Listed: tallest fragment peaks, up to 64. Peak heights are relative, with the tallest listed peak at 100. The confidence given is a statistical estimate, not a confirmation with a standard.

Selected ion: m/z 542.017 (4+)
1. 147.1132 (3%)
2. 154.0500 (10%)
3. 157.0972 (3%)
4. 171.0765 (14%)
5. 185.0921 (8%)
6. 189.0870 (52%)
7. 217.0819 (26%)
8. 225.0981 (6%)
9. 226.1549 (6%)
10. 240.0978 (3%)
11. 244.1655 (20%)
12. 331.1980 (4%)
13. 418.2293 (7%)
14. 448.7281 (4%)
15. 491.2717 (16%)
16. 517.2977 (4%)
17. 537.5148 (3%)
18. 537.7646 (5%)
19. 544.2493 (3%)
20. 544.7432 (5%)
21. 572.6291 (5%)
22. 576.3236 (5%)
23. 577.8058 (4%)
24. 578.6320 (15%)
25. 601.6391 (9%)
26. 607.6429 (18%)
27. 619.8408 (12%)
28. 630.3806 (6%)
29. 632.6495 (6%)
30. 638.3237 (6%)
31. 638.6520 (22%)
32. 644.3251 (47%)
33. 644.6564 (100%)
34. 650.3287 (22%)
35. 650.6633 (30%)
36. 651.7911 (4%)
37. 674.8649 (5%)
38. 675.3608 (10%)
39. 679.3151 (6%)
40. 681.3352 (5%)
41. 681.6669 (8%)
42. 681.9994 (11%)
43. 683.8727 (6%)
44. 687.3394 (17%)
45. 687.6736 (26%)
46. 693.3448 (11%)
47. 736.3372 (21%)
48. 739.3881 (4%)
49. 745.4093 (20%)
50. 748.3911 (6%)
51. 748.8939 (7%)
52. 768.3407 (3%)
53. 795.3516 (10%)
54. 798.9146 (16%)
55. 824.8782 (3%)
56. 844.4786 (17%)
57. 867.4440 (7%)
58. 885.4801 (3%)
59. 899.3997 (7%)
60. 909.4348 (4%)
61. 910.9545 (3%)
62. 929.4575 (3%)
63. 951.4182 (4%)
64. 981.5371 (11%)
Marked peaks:
- 147.1132: y1
- 244.1655: y2
- 331.1980: y3
- 418.2293: y4
- 517.2977: y5
- 630.3806: y6
- 745.4093: y7
- 844.4786: y8
- 981.5371: y9
- 491.2717: y9(2+)
- 576.3236: y11(2+)
- 619.8408: y12(2+)
- 683.8727: y13(2+)
- 748.3911: y14(2+)
- 798.9146: y15(2+)
- 867.4440: y16(2+)
- 578.6320: y16(3+)
- 910.9545: y17(2+)
- 607.6429: y17(3+)
- 650.3287: y18(3+)
- 693.3448: y19(3+)
- 217.0819: b2
- 768.3407: b14(2+)
- 824.8782: b15(2+)
- 226.1549: y2-H2O
- 157.0972: y3-H2O(2+)
- 674.8649: y13-H2O(2+)
- 675.3608: y13-NH3(2+)
- 739.3881: y14-H2O(2+)
- 189.0870: a2
- 537.5148: p-H2O(4+)
- 537.7646: p-NH3(4+)
- 185.0921: internal SP
- 225.0981: internal SH
- 650.6633: y18(3+)+i
- 748.8939: y14(2+)+i
Top candidate: SEQSHTEQSGIHVDLVSSPK
Confidence: 99%
Modified residues: none
Explained intensity: 52%
Observed mass: 2164.039 Da
Order taken from the database: G10-I11

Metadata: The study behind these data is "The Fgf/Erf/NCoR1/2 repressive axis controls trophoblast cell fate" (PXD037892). Sample origin: Mus musculus. The sample: strain: TSGFP trophoblast stem cell line; material: trophoblast stem cells; genotype: Tbl1x-3xFlag overexpression; treatment: PD0325901; dose: 3 µM; extract: anti-FLAG co-immunoprecipitation of nuclear extract, on-bead digest; method: Orbitrap Fusion Lumos. Cleaved with trypsin. Fragmentation = HCD.